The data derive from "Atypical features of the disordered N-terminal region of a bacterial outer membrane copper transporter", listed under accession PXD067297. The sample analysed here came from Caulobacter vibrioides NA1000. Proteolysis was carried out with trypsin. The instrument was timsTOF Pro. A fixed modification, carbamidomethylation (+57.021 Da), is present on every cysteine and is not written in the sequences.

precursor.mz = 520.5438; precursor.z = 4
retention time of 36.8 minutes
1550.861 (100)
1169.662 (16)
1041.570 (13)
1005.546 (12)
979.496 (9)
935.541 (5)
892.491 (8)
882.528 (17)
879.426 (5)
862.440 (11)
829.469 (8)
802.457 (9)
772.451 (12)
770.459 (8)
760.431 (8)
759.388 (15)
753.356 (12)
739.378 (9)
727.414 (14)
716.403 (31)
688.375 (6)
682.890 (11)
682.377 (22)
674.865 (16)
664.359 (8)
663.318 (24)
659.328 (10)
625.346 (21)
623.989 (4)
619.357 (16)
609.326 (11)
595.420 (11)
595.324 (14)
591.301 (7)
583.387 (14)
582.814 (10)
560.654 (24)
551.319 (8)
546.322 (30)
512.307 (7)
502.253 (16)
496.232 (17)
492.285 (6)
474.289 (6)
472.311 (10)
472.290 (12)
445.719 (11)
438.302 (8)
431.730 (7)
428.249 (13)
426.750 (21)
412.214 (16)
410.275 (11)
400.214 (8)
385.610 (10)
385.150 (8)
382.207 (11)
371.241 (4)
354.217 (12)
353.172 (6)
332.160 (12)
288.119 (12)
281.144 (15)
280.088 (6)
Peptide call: SEALKPGGGIKPDLPFTPVR
Est. probability: 0.99
Modifications: none | Error: -3.0 ppm | Cleavages seen: 10 of 19 | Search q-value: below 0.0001 | Protein's organism: Caulobacter vibrioides | Neutral mass: 2078.146 Da
Labelled peaks: b3 = 288.119 | y3-NH3 = 354.217 | y3 = 371.241 | internal PGGGI = 382.207 | internal ALKP = 410.275 | y11+++ = 428.249 | y4 = 472.290 | b6-NH3 = 609.326 | y5 = 619.357 | b14++ = 682.377 | y6 = 716.403 | y14++ = 727.414 | b10-H2O = 892.491 | y9 = 1041.570 | y10 = 1169.662 | y15 = 1550.861